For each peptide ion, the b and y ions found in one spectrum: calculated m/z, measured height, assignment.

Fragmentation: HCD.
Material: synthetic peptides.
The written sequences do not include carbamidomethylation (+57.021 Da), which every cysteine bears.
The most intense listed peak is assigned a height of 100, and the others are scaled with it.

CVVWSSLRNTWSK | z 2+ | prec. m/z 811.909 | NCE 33
{147.113, 12} (y1);
{234.145, 23} (y2);
{260.106, 100} (b2);
{359.175, 40} (b3);
{420.224, 7} (y3);
{521.272, 2} (y4);
{539.786, 1} (y9 2+);
{545.254, 4} (b4);
{551.777, 1} (b9 2+);
{632.286, 2} (b5);
{632.825, 10} (y10 2+);
{635.315, 3} (y5);
{682.359, 16} (y11 2+);
{731.894, 2} (y12 2+);
{791.416, 6} (y6);
{904.500, 5} (y7);
{988.503, 2} (b8);
{991.532, 15} (y8);
{1078.564, 42} (y9);
{1102.546, 4} (b9);
{1203.594, 8} (b10);
{1264.643, 53} (y10);
{1363.712, 34} (y11);
{1389.673, 6} (b11);
{1462.780, 1} (y12);
{1476.705, 3} (b12)

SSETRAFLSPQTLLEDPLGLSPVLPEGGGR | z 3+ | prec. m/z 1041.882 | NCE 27
{175.119, 2} (y1);
{286.643, 1} (y6 2+);
{289.162, 2} (y3);
{343.185, 1} (y7 2+);
{346.183, 10} (y4);
{441.246, 15} (y9 2+);
{475.226, 3} (y5);
{484.762, 6} (y10 2+);
{561.263, 3} (b5);
{572.279, 100} (y6);
{602.801, 3} (b11 2+);
{632.300, 3} (b6);
{653.325, 19} (b12 2+);
{674.883, 36} (y14 2+);
{685.363, 19} (y7);
{709.867, 14} (b13 2+);
{732.396, 5} (y15 2+);
{766.409, 10} (b14 2+);
{779.368, 10} (b7);
{784.431, 4} (y8);
{796.918, 2} (y16 2+);
{830.931, 8} (b15 2+);
{853.460, 2} (y17 2+);
{881.484, 88} (y9);
{888.444, 10} (b16 2+);
{892.452, 28} (b8);
{936.971, 5} (b17 2+);
{960.525, 3} (y19 2+);
{968.516, 72} (y10);
{979.484, 41} (b9);
{993.513, 6} (b18 2+);
{1022.023, 14} (b19 2+);
{1073.081, 4} (y21 2+);
{1078.565, 11} (b20 2+);
{1081.600, 16} (y11);
{1116.597, 1} (y22 2+);
{1122.081, 11} (b21 2+);
{1138.621, 30} (y12);
{1170.608, 2} (b22 2+);
{1204.596, 6} (b11);
{1220.142, 2} (b23 2+);
{1246.673, 2} (y24 2+);
{1251.706, 6} (y13);
{1276.684, 3} (b24 2+);
{1305.643, 6} (b12);
{1348.758, 34} (y14);
{1418.727, 9} (b13);
{1463.785, 12} (y15);
{1531.812, 6} (b14);
{1592.828, 7} (y16);
{1660.854, 7} (b15);
{1705.912, 3} (y17);
{1775.881, 15} (b16)

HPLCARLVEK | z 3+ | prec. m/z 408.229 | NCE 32
{147.113, 60} (y1);
{235.119, 55} (b2);
{276.155, 18} (y2);
{348.203, 4} (b3);
{358.227, 1} (y6 2+);
{368.190, 22} (b6 2+);
{375.224, 6} (y3);
{424.732, 19} (b7 2+);
{438.242, 16} (y7 2+);
{474.266, 19} (b8 2+);
{488.308, 6} (y4);
{494.784, 35} (y8 2+);
{508.234, 2} (b4);
{538.787, 32} (b9 2+);
{543.310, 100} (y9 2+);
{579.271, 1} (b5);
{644.409, 5} (y5);
{715.446, 23} (y6);
{848.456, 2} (b7);
{875.477, 88} (y7);
{947.524, 1} (b8);
{988.561, 46} (y8)